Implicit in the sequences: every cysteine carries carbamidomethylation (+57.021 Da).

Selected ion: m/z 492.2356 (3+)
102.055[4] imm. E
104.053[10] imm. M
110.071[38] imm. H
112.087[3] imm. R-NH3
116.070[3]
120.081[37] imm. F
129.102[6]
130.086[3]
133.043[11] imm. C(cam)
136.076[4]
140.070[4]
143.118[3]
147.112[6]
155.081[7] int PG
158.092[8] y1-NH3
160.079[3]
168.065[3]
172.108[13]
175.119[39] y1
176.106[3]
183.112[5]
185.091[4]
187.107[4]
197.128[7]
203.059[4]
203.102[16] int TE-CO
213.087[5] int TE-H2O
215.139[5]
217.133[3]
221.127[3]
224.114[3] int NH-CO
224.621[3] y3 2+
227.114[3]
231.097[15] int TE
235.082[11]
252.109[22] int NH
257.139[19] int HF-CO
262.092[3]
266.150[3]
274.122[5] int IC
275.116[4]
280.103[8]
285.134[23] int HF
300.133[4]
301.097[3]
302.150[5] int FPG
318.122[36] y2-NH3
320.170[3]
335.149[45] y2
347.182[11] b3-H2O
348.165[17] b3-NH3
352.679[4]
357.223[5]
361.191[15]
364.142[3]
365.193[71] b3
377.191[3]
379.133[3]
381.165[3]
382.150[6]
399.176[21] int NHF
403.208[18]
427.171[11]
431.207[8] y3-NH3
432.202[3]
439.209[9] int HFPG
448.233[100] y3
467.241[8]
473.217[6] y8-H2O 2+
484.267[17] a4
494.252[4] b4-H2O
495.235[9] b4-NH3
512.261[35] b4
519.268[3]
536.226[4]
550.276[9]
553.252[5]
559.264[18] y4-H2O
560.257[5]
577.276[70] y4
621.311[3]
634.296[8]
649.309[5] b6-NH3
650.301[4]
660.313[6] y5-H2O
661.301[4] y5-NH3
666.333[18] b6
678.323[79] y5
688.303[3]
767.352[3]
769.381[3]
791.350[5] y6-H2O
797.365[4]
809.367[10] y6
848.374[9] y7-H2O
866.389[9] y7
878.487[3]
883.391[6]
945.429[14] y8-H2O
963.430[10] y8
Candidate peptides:
  INHFPGMTEICR: 0.99
Modified residues: only the fixed ones | Molecular formula: C63H99N19O18S2 | Monoisotopic mass: 1473.6857 Da | Error: -0.5 ppm | Matched intensity: 77% | Bond coverage: 9 of 11 | Order taken from the database: I1-H3

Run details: Sample details: run type: standard. The fragments were produced by HCD. These are synthetic peptides, not a digest.